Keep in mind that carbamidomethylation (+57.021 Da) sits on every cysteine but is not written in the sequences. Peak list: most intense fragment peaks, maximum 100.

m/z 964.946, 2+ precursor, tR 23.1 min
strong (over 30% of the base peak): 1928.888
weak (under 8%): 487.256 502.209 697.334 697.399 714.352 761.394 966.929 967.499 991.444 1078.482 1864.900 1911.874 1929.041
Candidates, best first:
1) NGACVVIHSDDPIM[Oxidation]TQR, 90%
PTMs: oxidation on M14; Share of listed intensity explained: 87%; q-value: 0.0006; Protein: Imidazolonepropionase related amidohydrolase (CCNA_02050, A0A0H3C824); Taxon: Caulobacter vibrioides; Measured neutral mass: 1927.877 Da; Stretches of unproven order: N1-V5, V6-I7, P12-R17
Annotation: 761.394 (y6) | 991.444 (y8 +DD) | 1078.482 (y9 +S) | 502.209 (b5) | 714.352 (b7 +VI) | 697.399 (y6-CH4SO) | 697.334 (b7-NH3) | 1928.888 (precursor)

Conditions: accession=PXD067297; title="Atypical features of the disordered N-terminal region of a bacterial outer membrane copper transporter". Source organism: Caulobacter vibrioides NA1000. Recorded for this sample: strain: NA1000; medium: PYE. Digestion protease: trypsin. Instrument of acquisition: timsTOF Pro.